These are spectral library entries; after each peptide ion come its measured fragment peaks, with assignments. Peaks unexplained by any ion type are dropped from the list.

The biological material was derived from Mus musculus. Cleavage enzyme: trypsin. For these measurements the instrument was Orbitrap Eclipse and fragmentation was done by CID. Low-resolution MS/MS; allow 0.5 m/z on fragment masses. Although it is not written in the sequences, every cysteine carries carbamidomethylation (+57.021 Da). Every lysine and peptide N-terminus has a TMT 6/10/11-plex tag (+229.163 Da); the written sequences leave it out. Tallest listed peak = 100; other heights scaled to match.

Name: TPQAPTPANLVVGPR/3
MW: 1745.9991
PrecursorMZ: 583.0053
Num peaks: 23
314.28 8 b4++
329.16 24 y3
413.24 17 y8++
428.27 13 y4 or b2
452.90 18 b7-H2O++ or y9-H2O++
461.91 38 y9++ or b7++
488.42 8 b8-H2O++
497.28 4 b8++
527.36 12 y5
552.01 100 y11-H2O++
556.29 15 b3
561.03 48 y11++
596.34 5 y12++
601.96 9 b10-H2O++
610.74 17 b10++
627.31 78 b4
628.35 9 b4 iso1
651.58 10 b11-H2O++ or y13-H2O++
660.40 22 y13++ or b11++
710.28 20 b12++
724.39 4 b5
825.49 25 y8 or b6
922.55 20 y9 or b7
Estimated probability: 0.99

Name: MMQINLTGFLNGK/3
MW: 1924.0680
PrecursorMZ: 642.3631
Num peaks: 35
330.78 5 y4++
333.20 4 a1
376.36 13 y1
404.41 4 y5++
433.31 52 y2
434.39 7 y2 iso1
480.81 19 b6++
483.47 6 y7++
522.35 8 b7-H2O++
529.32 10 y3-H2O
530.35 21 y3-NH3
531.44 48 b7++
547.43 62 y3
548.46 13 y3 iso1
550.91 100 b8-H2O++
559.99 41 b8++
633.36 15 b9++
660.45 28 y4
661.48 5 y4 iso1
690.01 82 b10++
733.39 8 b4
738.37 14 b11-H2O++ or b11-NH3++
747.12 13 b11++
775.60 18 b12++
807.55 4 y5
847.48 14 b5
848.49 6 b5 iso1
864.48 10 y6
960.56 13 b6
961.61 4 b6 iso1
1061.58 10 b7
1062.59 3 b7 iso1
1118.59 19 b8
1119.65 7 b8 iso1
1265.67 5 b9
Estimated probability: 0.99

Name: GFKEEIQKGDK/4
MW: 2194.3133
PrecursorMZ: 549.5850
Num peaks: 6
376.23 44 y1
517.62 39 y5++
525.45 56 b5++
573.93 34 y6++
607.40 100 b10+++
638.36 19 y7++
Estimated probability: 0.99

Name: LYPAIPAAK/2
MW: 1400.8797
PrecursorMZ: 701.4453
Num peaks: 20
315.30 7 a1
343.30 28 b1
376.38 11 y1
447.38 5 y2
478.28 14 a2
506.31 78 b2
518.29 3 y3
530.40 4 y8++
603.36 7 b3
615.42 90 y4
646.46 3 a4
674.34 23 b4
692.62 15 precursor-H2O++
728.55 7 y5
759.54 12 a5
787.49 47 b5
799.60 8 y6
896.63 100 y7
1026.60 4 b8
1059.71 38 y8
Estimated probability: 0.99